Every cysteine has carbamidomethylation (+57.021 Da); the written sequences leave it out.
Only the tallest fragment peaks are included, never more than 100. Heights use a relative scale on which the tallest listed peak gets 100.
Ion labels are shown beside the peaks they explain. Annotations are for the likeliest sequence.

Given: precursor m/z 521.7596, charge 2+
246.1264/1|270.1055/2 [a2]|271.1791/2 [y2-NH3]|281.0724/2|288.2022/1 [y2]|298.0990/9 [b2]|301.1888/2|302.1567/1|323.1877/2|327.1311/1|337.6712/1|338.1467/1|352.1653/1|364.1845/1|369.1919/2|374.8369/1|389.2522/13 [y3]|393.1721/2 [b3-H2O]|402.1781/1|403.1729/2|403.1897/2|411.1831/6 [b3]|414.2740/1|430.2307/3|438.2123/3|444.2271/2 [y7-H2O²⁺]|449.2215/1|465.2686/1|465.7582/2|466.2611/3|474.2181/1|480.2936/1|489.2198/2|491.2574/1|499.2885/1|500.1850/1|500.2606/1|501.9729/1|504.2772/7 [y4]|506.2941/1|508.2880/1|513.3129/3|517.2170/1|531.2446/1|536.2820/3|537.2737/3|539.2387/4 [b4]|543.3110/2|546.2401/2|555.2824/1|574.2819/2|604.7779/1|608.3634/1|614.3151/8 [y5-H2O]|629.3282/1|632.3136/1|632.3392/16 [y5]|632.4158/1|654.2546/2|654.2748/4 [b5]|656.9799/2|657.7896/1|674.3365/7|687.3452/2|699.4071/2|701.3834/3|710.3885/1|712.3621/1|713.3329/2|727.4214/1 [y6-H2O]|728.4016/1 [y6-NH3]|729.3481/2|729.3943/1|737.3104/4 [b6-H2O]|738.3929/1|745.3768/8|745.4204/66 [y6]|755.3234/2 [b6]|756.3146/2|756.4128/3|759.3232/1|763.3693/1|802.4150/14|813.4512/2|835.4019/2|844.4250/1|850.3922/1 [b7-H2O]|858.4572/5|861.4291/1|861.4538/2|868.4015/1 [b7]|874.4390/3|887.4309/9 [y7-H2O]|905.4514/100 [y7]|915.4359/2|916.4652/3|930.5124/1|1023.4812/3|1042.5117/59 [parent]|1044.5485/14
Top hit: HCLQDTLR (prob. 99%)
Mods: only the fixed ones
Molecular formula: C42H71N15O14S
Precursor mass error: +2.0 ppm
Share of listed intensity explained: 65%
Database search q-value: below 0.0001
Neutral mass: 1041.505 Da
Residues the ladder does not order: none

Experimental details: Species: Adineta vaga. Sample conditions: material: whole animal soluble protein extract. Enzyme: trypsin. Instrument | timsTOF Pro.